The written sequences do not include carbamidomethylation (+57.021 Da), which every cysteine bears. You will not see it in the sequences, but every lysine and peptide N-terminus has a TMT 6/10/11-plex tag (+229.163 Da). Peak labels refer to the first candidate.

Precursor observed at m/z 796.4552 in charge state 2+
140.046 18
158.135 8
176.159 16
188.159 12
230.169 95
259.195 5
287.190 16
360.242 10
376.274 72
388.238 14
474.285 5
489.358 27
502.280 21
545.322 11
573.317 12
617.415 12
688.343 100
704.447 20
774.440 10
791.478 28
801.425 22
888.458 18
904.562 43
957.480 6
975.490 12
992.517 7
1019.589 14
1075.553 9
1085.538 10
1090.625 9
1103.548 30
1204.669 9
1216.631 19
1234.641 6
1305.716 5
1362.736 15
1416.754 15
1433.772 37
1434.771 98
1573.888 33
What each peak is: 376.274: y1 +K; 489.358: y2 +I; 617.415: y3 +Q; 704.447: y4 +S; 791.478: y5 +S; 904.562: y6 +L; 1019.589: y7 +D; 1090.625: y8 +A; 1204.669: y9 +N; 1305.716: y10 +T; 287.190: b1 +G; 388.238: b2 +T; 502.280: b3 +N; 573.317: b4 +A; 688.343: b5 +D; 801.425: b6 +L; 888.458: b7 +S; 975.490: b8 +S; 1103.548: b9 +Q; 1216.631: b10 +I; 957.480: b8-H2O; 1085.538: b9-H2O; 259.195: a1; 360.242: a2; 474.285: a3; 545.322: a4; 1075.553: a9; 230.169: whole tag
Top candidate: GTNADLSSQIK (99%)
Molecular formula: C62[13C]8H120N16[15N]2O23 | Calculated mass: 1590.8983 Da | Share of listed intensity explained: 70% | Bond coverage: 10 of 10 | From protein: WH1 domain-containing protein (NEMVEDRAFT_v1g91920, A7RSE6) | Organism: Nematostella vectensis

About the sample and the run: Source species: Nematostella vectensis. The sample: material: decellularized mesoglea (extracellular matrix). Proteins were subjected to digestion with trypsin. Spectrometer: Q Exactive.